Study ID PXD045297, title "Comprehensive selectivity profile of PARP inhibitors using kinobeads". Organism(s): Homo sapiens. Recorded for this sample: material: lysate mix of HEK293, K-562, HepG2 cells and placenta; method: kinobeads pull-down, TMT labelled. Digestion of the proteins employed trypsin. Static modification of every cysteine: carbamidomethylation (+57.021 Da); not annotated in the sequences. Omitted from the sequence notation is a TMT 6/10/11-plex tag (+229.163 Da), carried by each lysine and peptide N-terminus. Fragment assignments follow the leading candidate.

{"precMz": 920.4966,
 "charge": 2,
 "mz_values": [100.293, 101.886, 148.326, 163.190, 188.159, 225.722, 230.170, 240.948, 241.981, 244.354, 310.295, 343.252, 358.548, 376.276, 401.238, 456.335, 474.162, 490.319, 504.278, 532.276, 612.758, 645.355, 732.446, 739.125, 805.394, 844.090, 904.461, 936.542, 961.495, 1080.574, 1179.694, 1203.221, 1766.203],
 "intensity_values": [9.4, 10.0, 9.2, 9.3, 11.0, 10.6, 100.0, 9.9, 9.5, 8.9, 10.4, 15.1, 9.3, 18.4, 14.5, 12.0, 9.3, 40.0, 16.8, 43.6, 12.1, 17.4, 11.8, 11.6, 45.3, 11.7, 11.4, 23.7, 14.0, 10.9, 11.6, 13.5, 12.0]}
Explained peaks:
376.276: y(1)
490.319: y(3)
732.446: y(5)
936.542: y(7)
401.238: b(2)
532.276: b(3)
645.355: b(4)
805.394: b(5)
904.461: b(6)
961.495: b(7)
504.278: a(3)
230.170: tag ion
Plausible peptides:
  GNMICVGFLEGGK, probability 99%
Mods: only the fixed ones; Formula: C75[13C]8H136N18[15N]2O22S2; Calculated monoisotopic mass: 1838.9789 Da; Precursor mass error: -0.1 ppm; Cleavages seen: 9 of 12; Protein: Trypsin (P00761); Position in protein: 166-178; Species: Sus scrofa; Measured neutral mass: 1838.979 Da; Cleavage: one end was not made by the enzyme; Order not fixed by the main ion series: G1-N2, L9-E10